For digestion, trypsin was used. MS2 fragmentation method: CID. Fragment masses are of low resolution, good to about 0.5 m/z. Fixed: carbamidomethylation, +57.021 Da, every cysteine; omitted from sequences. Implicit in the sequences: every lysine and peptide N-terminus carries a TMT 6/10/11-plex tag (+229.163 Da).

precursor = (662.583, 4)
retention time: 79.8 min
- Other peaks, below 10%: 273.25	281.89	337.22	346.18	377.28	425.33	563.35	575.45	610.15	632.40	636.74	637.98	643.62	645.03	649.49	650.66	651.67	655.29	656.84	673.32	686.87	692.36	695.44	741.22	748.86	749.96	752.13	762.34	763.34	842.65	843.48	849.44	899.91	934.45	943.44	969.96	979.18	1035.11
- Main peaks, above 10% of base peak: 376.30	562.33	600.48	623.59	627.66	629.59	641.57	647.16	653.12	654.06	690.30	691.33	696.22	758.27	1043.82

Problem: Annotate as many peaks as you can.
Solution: y(1) 376.30 | y(2) 562.33 | y(3) 691.33 | y(4) 762.34 | y(7)++ 575.45 | b(11)++ 749.96 | b(13)++ 899.91 | b(13)+++ 600.48 | b(14)++ 943.44 | b(14)+++ 629.59 | b(15)++ 979.18 | b(15)+++ 653.12 | b(16)+++ 696.22 | b(17)+++ 758.27 | b(16)++ or y(15)++ 1043.82 | y(1) M+1 377.28 | y(2) M+1 563.35 | y(3) M+1 692.36 | y(4) M+1 763.34

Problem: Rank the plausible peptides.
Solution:
1. AYPAHQDYHSVWNSAEWK | 99%

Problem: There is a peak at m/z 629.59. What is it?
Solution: It is b(14)+++ at m/z 629.59: the first 14 residues (AYPAHQDYHSVWNS), charge 3+.